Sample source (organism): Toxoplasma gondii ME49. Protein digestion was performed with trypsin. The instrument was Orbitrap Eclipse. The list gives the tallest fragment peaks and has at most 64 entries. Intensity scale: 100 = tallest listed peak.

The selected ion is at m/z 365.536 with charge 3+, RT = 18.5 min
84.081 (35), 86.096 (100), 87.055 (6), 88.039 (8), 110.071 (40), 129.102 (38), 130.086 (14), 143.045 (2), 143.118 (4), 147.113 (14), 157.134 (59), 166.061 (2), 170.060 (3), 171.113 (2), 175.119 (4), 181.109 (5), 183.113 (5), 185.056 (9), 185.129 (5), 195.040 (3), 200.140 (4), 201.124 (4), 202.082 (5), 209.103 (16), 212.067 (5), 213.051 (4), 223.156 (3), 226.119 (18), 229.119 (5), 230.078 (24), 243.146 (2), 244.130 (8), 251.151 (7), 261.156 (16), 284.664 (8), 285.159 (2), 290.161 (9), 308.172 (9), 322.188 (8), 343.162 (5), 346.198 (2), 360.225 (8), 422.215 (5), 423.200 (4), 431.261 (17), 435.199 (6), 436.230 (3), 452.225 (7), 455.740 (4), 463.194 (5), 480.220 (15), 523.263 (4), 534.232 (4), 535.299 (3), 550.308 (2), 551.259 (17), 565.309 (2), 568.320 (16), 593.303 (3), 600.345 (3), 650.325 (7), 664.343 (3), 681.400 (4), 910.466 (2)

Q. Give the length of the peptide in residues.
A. 10 amino acid residues.

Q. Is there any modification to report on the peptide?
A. Nope.

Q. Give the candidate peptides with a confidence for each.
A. ALDNLHAVNK, 99%

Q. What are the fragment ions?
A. 84.081 immonium K-NH3, 86.096 immonium L/I, 87.055 immonium N, 88.039 immonium D, 110.071 immonium H, 129.102 y1-H2O, 130.086 y1-NH3, 143.118 internal AV-CO, 147.113 y1, 157.134 a2, 171.113 internal AV, 181.109 internal HA-CO, 185.129 b2, 201.124 internal LD-CO, 202.082 internal DN-CO, 209.103 internal HA, 223.156 internal LH-CO, 229.119 internal LD, 230.078 internal DN, 243.146 y2-H2O, 244.130 y2-NH3, 251.151 internal LH, 261.156 y2, 284.664 y5^2+, 285.159 internal AVN, 308.172 internal HAV, 322.188 internal LHA, 343.162 internal LDN, 360.225 y3, 422.215 internal HAVN, 431.261 y4, 436.230 internal NLHA, 455.740 y8^2+, 480.220 internal DNLH, 568.320 y5, 664.343 b6, 681.400 y6, 910.466 y8

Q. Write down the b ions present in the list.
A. b2 and b6.

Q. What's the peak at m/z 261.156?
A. m/z 261.156 is y2: the last 2 residues (NK), charge 1+.

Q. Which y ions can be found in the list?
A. y1, y2, y3, y4, y5, y6 and y8.